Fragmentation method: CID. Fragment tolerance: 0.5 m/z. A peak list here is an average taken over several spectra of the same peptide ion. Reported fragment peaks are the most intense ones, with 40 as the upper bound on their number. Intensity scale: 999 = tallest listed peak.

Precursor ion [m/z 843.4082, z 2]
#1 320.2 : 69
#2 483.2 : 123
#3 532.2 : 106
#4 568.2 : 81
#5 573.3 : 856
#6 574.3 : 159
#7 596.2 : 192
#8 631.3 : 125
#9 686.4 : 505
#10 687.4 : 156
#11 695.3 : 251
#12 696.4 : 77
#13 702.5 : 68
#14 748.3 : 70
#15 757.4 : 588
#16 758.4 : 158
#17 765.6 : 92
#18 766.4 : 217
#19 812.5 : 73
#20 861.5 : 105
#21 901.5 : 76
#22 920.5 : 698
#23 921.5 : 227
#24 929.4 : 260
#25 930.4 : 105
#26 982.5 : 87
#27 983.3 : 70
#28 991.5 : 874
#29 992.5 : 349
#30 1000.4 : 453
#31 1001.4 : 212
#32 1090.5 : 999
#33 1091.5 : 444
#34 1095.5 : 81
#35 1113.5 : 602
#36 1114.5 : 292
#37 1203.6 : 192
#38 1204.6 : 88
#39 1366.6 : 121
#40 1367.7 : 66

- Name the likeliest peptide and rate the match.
  M[Oxidation]GDYIVAYALPDDVK 0.99

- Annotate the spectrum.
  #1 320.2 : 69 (b3)
#2 483.2 : 123 (b4)
#3 532.2 : 106 (n/a)
#4 568.2 : 81 (a5)
#5 573.3 : 856 (y5)
#6 574.3 : 159 (y5 13C)
#7 596.2 : 192 (b5)
#8 631.3 : 125 (n/a)
#9 686.4 : 505 (y6)
#10 687.4 : 156 (y6 13C)
#11 695.3 : 251 (b6)
#12 696.4 : 77 (b6 13C)
#13 702.5 : 68 (n/a)
#14 748.3 : 70 (b7-H2O)
#15 757.4 : 588 (y7)
#16 758.4 : 158 (y7 13C)
#17 765.6 : 92 (n/a)
#18 766.4 : 217 (b7)
#19 812.5 : 73 (n/a)
#20 861.5 : 105 (n/a)
#21 901.5 : 76 (a8)
#22 920.5 : 698 (y8)
#23 921.5 : 227 (y8 13C)
#24 929.4 : 260 (b8)
#25 930.4 : 105 (b8 13C)
#26 982.5 : 87 (b9-H2O)
#27 983.3 : 70 (n/a)
#28 991.5 : 874 (y9)
#29 992.5 : 349 (y9 13C)
#30 1000.4 : 453 (b9)
#31 1001.4 : 212 (b9 13C)
#32 1090.5 : 999 (y10)
#33 1091.5 : 444 (y10 13C)
#34 1095.5 : 81 (b10-H2O)
#35 1113.5 : 602 (b10)
#36 1114.5 : 292 (b10 13C)
#37 1203.6 : 192 (y11)
#38 1204.6 : 88 (y11 13C)
#39 1366.6 : 121 (y12)
#40 1367.7 : 66 (y12 13C)